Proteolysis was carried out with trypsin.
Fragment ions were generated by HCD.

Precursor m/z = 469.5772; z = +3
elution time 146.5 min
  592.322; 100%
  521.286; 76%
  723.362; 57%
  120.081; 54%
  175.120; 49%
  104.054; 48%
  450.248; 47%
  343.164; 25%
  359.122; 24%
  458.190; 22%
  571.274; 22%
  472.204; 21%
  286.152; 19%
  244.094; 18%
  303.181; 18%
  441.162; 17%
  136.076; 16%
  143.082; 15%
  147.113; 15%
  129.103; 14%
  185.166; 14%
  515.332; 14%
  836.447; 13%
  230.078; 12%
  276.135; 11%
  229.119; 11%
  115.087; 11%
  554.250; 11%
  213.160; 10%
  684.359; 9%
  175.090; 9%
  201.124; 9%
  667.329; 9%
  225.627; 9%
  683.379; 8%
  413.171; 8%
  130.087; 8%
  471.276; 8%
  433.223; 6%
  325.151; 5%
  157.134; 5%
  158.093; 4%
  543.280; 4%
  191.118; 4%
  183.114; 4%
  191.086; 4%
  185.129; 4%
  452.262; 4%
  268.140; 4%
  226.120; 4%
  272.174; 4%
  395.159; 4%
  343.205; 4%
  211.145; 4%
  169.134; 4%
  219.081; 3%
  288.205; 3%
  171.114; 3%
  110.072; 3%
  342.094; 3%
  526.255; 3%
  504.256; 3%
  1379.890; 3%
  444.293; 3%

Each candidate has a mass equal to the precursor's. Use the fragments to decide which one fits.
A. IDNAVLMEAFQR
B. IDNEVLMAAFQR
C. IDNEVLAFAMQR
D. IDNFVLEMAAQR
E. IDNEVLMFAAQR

IDNEVLMAAFQR, candidate B. The number of matched b and y ions is 7 for A, 13 for B, 9 for C, 4 for D and 10 for E.

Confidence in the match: 99%
Peak identities:
592.322 y5
521.286 y4
723.362 y6
120.081 immonium F
175.120 y1
104.054 immonium M
450.248 y3
343.164 b3
359.122 internal-DNE
458.190 internal-DNEV
571.274 b5
472.204 b4
286.152 y2-NH3
244.094 internal-NE
303.181 y2
143.082 internal-AA
185.166 internal-VL-CO
836.447 y7
230.078 internal-DN
276.135 internal-FQ
229.119 b2
115.087 internal-AA-CO
554.250 b5-NH3
213.160 internal-VL
684.359 b6
201.124 a2
667.329 b6-NH3
225.627 y3²⁺
433.223 y3-NH3
325.151 b3-H2O
158.093 y1-NH3
543.280 a5
504.256 y4-NH3